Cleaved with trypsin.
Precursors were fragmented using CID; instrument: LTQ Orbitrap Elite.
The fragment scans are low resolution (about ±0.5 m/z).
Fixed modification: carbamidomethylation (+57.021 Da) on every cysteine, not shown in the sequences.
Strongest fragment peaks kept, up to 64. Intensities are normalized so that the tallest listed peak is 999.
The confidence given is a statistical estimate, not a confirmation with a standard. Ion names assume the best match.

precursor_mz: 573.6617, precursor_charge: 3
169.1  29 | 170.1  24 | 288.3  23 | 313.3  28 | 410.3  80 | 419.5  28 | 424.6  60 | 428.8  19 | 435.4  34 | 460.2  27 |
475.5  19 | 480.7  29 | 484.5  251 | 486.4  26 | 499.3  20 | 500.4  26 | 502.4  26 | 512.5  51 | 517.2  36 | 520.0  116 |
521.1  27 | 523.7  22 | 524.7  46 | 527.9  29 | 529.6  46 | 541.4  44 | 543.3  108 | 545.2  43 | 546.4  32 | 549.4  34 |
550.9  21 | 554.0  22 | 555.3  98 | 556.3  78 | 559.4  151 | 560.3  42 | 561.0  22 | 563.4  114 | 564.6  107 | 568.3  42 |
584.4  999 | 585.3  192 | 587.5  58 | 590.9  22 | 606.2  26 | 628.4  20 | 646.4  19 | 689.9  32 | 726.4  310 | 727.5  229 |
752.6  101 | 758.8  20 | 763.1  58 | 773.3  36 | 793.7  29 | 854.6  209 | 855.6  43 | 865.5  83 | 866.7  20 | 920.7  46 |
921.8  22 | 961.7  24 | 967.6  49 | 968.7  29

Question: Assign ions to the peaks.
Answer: {"288.3": "y2", "313.3": "a3", "435.4": "y3", "484.5": "y7(2+)", "520.0": "y8(2+)", "563.4": "y4", "584.4": "b5", "585.3": "b5 M+1", "689.9": "y11(2+)", "726.4": "y5", "752.6": "b7", "854.6": "y6", "855.6": "y6 M+1", "865.5": "b8", "866.7": "b8 M+1", "967.6": "y7", "968.7": "y7 M+1"}

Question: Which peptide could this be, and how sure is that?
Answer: RLAQDPALKYQFLR
Probability: 0.99

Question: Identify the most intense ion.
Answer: The signal at m/z 584.4 corresponds to b5, namely the first 5 residues (RLAQD), charge 1+.

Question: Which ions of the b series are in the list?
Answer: b5, b7 and b8.

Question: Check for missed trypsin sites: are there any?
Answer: 2 left uncut: after R1 and K9.

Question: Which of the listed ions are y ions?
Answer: y2, y3, y4, y5, y6, y7, y8 and y11.